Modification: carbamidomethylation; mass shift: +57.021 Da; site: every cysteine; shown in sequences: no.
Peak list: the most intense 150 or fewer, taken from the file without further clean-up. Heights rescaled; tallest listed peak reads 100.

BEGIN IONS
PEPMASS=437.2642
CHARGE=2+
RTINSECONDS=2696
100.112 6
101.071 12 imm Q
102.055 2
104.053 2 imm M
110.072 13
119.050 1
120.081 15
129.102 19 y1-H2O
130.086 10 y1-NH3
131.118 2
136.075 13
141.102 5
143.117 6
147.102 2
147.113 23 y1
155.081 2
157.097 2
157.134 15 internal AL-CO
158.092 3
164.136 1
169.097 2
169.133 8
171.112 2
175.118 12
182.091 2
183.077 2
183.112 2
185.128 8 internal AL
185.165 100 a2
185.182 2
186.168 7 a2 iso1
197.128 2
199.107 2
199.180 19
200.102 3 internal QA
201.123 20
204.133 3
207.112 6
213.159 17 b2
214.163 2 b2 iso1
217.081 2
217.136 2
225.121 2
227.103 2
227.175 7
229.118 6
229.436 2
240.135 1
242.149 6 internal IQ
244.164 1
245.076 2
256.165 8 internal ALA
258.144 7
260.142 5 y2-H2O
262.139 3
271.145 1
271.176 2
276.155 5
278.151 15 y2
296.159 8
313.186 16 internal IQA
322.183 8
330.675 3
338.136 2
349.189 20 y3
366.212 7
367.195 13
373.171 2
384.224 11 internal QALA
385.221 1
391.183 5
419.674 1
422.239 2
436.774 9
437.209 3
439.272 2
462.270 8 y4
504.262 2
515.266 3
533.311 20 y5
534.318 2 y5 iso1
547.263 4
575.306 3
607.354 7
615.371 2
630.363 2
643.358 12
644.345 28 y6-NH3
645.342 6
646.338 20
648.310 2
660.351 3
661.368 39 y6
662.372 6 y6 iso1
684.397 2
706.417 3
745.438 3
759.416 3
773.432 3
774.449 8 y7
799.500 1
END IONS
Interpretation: VIQALAMK
P(correct): 0.99
PTMs: none; Calculated mass: 872.5154 Da; Error: -1.7 ppm; Share of listed intensity explained: 54%; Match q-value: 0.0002; Protein match: Leucine-rich PPR motif-containing protein, mitochondrial (LRPPRC, P42704); Location: 1145-1152; Species: Homo sapiens; Residues the ladder does not order: none

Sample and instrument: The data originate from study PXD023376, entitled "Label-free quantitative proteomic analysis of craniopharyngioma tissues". The sample material stems from Homo sapiens. Conditions of this sample: material: tumor tissue; clinical group: adamantinomatous craniopharyngioma. Proteins were digested with trypsin. Instrument and fragmentation method: Q Exactive Plus, HCD.